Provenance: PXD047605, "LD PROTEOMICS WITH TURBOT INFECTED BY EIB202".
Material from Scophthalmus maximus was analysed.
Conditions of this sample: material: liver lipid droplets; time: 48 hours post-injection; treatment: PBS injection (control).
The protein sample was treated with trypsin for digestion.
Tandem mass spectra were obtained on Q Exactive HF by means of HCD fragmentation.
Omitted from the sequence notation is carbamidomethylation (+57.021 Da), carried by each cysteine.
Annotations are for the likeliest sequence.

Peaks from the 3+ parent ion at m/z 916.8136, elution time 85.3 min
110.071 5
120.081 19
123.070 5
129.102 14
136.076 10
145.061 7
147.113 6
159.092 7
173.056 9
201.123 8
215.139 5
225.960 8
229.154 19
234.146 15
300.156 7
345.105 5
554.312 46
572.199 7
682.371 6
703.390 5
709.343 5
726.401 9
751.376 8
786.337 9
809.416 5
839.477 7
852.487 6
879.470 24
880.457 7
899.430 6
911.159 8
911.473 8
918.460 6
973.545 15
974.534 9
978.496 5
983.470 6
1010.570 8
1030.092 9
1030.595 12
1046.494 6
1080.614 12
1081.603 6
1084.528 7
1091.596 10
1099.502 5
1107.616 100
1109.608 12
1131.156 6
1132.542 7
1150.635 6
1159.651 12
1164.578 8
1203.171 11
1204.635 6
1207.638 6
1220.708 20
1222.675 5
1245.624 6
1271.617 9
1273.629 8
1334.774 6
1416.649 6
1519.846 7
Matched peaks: {"229.154": "y2", "1010.570": "y9", "1107.616": "y10", "554.312": "y10 2+", "1220.708": "y11", "1519.846": "y14", "852.487": "y16 2+", "973.545": "y18 2+", "1030.092": "y19 2+", "1080.614": "y20 2+", "1131.156": "y21 2+", "1159.651": "y22 2+", "1203.171": "y23 2+", "173.056": "b2", "1150.635": "y22-H2O 2+", "1222.675": "y24-H2O 2+", "572.199": "b7-NH3", "786.337": "b9-NH3", "1099.502": "b12-NH3", "145.061": "a2", "215.139": "internal TL", "300.156": "internal ALD", "1030.595": "y19 2+ 13C"}
Rank 1: DGNGSGTTLLEALDAILPPSRPTDKPL
Confidence in the match: 99%
Modified residues: none
Formula: C119H198N32O42
Calculated monoisotopic mass: 2747.4341 Da
Precursor error: -5.5 ppm
Intensity explained: 51%
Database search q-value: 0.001
Measured neutral mass: 2747.419 Da
Cleavage: one end was not made by the enzyme